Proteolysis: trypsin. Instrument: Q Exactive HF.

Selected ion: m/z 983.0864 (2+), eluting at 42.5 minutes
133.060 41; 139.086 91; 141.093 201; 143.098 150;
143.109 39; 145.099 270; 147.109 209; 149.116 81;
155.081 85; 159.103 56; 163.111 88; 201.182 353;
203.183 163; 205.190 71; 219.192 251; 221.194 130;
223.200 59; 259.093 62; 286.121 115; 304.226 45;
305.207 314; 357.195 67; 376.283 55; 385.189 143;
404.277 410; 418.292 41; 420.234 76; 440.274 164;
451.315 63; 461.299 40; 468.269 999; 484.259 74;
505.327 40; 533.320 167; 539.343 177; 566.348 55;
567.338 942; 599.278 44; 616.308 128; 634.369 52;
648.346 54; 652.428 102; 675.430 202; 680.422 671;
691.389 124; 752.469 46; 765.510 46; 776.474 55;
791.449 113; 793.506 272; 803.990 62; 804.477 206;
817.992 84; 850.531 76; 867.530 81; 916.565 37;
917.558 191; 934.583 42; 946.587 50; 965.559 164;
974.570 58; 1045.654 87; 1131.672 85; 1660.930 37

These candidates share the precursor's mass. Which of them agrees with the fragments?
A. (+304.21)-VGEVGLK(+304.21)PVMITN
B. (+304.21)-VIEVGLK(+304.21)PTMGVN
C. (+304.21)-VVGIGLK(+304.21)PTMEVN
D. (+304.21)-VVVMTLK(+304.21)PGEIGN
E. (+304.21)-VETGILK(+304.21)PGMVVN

(+304.21)-VETGILK(+304.21)PGMVVN, candidate E. Series b and y, matched ions: 3 for A, 3 for B, 3 for C, 4 for D and 12 for E.

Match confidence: 99%
Fragment annotation:
133.060	y1
286.121	PGM internal
376.283	a1
385.189	PGMV internal
404.277	b1
484.259	PGMVV internal
505.327	a2
533.320	b2
599.278	y6-NH3
616.308	y6
634.369	b3
675.430	b7^2+
691.389	b4
752.469	b9^2+
776.474	a5
804.477	b5
817.992	b10^2+
867.530	b11^2+
917.558	b6
974.570	prec-NH3^2+